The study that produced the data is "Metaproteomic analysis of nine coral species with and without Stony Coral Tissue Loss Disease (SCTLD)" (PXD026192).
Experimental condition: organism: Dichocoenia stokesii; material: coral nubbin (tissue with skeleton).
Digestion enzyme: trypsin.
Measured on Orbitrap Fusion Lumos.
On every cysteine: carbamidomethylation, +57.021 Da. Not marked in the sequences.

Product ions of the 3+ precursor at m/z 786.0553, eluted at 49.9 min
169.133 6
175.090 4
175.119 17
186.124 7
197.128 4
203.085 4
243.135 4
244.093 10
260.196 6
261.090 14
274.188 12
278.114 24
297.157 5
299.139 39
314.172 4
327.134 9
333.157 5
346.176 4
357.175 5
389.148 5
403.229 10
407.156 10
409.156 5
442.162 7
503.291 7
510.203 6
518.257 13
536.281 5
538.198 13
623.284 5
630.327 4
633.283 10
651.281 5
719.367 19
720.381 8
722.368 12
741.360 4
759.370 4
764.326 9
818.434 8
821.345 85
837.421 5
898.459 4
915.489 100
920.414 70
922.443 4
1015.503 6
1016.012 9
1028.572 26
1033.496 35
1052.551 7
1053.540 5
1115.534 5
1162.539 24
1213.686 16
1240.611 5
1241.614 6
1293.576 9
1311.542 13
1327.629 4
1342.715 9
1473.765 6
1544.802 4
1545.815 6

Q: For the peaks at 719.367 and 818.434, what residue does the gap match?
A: The gap is 99.067, which matches valine (V), residue mass 99.068.

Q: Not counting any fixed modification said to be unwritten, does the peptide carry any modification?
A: No modifications to list.

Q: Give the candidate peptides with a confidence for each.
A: YYDQLEAMEGKLPVSESQIR (99%)

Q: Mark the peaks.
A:
175.119,y1
503.291,y4
719.367,y6
818.434,y7
915.489,y8
1028.572,y9
1213.686,y11
1342.715,y12
1473.765,y13
1544.802,y14
837.421,y15(2+)
1015.503,y18(2+)
327.134,b2
442.162,b3
898.459,y8-17
1311.542,b11-17
299.139,a2
314.172,internal-LEA
357.175,internal-DQL
389.148,internal-AMEG
407.156,internal-YDQ
1016.012,y18(2+) M+1
1545.815,y14 M+1

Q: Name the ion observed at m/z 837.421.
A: The peak at m/z 837.421 is the ion y15(2+), which here means the last 15 residues (EAMEGKLPVSESQIR), charge 2+.

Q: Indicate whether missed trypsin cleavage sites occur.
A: 1, after K11.

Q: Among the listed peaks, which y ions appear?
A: y1, y4, y6, y7, y8, y9, y11, y12, y13, y14, y15 and y18.

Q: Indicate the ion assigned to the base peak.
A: m/z 915.489 corresponds to y8, i.e. the last 8 residues (PVSESQIR), charge 1+.